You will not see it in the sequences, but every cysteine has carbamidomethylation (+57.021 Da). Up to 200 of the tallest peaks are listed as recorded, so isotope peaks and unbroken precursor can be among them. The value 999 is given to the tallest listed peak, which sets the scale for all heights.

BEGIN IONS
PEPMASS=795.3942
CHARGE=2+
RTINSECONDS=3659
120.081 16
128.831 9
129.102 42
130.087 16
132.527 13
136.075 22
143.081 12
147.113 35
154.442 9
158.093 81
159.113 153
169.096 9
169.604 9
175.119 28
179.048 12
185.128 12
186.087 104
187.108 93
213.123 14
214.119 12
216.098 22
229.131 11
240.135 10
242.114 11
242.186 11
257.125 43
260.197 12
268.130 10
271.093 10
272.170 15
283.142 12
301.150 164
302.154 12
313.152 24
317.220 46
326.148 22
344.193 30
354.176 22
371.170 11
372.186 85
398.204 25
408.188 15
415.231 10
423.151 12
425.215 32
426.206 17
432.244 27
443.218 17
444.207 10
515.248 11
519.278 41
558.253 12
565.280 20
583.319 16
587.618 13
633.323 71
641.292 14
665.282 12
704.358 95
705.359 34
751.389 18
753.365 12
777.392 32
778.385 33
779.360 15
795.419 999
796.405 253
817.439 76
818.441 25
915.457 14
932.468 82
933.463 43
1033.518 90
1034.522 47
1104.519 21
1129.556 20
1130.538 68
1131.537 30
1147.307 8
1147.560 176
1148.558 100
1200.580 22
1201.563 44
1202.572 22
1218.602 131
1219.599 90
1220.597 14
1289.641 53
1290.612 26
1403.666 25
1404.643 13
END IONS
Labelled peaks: 129.102: y1-H2O+, 130.087: y1-NH3+, 143.081: internal-AA, 147.113: y1+, 158.093: internal-NA-CO, 159.113: a2+, 169.096: b2-H2O+, 185.128: internal-LA, 186.087: internal-NA, 187.108: b2+, 214.119: internal-VN, 216.098: internal-NT, 242.186: y2-H2O+, 257.125: internal-NAA, 260.197: y2+, 283.142: b3-H2O+, 301.150: b3+, 302.154: b3+ iso1, 317.220: y3+, 344.193: a4+, 354.176: b4-H2O+, 371.170: internal-NAAN, 372.186: b4+, 415.231: a5+, 425.215: b5-H2O+, 432.244: y4+, 443.218: b5+, 444.207: internal-NTDL, 519.278: y5+, 565.280: y11-H2O++, 633.323: y6+, 641.292: b7-NH3+, 704.358: y7+, 705.359: y7+ iso1, 817.439: y8+, 818.441: y8+ iso1, 932.468: y9+, 933.463: y9+ iso1, 1033.518: y10+, 1034.522: y10+ iso1, 1129.556: y11-H2O+, 1130.538: y11-NH3+, 1131.537: y11-NH3+ iso1, 1147.560: y11+, 1148.558: y11+ iso1, 1200.580: y12-H2O+, 1201.563: y12-NH3+, 1202.572: y12-NH3+ iso1, 1218.602: y12+, 1219.599: y12+ iso1, 1220.597: y12+ iso2, 1289.641: y13+, 1403.666: y14+
Call: SVNAANTDLANSDGLK (prob. 0.99)
Calculated mass: 1588.7693 Da | Explained intensity: 58% | Bond coverage: 14 of 15 | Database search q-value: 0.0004 | Cleavage: one end was not made by the enzyme

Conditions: The sample was digested using trypsin. Peptides were fragmented with HCD.